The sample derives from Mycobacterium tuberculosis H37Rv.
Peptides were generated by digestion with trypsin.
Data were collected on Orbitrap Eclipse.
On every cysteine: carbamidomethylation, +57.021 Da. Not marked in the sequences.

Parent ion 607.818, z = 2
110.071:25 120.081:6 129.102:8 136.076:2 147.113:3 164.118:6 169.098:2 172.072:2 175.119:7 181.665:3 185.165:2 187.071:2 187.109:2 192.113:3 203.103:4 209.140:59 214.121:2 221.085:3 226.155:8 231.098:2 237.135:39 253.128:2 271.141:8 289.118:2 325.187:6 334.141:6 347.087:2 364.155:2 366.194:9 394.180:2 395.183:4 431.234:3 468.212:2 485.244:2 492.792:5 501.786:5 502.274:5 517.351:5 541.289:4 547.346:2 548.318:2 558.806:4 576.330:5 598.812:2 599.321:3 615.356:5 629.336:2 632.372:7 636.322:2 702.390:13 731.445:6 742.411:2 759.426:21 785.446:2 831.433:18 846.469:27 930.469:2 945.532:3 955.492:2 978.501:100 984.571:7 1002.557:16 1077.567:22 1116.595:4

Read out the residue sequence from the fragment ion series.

For the precursor at m/z 607.818 in charge state 2+, the neutral mass is 1213.621 Da.

y series, read from the C-terminus, beginning at water plus a proton (19.018):
y1 175.119: +156.101 = R
y ion 431.234: +256.115 = maybe Q + Q
y ion 502.274: +71.040 = A
y ion 615.356: +113.082 = L/I
y ion 702.390: +87.034 = S
y ion 831.433: +129.043 = E
y ion 978.501: +147.068 = F
y ion 1077.567: +99.066 = V
The last y ion falls 137.06 short of MH+, which corresponds to H

The steps fix HVFESLA(256.115 Da)R, where a mass stands for residues that they leave open. Leu and Ile weigh the same, so both are written L.

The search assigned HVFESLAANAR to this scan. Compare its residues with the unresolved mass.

256.115: ANA, 256.117 by calculation
The whole peptide comes to 1213.620 Da, against 1213.621 measured.

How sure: near certain
Peak assignments:
* 110.07 = imm. H
* 120.08 = imm. F
* 175.12 = y1
* 209.14 = a2
* 237.14 = b2
* 366.19 = b3-H2O
* 431.23 = y4
* 485.24 = b9^2
* 502.27 = y5
* 598.81 = p-H2O^2
* 615.36 = y6
* 702.39 = y7
* 831.43 = y8
* 978.50 = y9
* 1077.57 = y10
Probable co-eluting peptide: VNGVDVDLTKR (2+, m/z 608.34): b3 271.14, y5 632.37, y6 731.45, y7 846.47, y8 945.53, y9 1002.56, y10 1116.60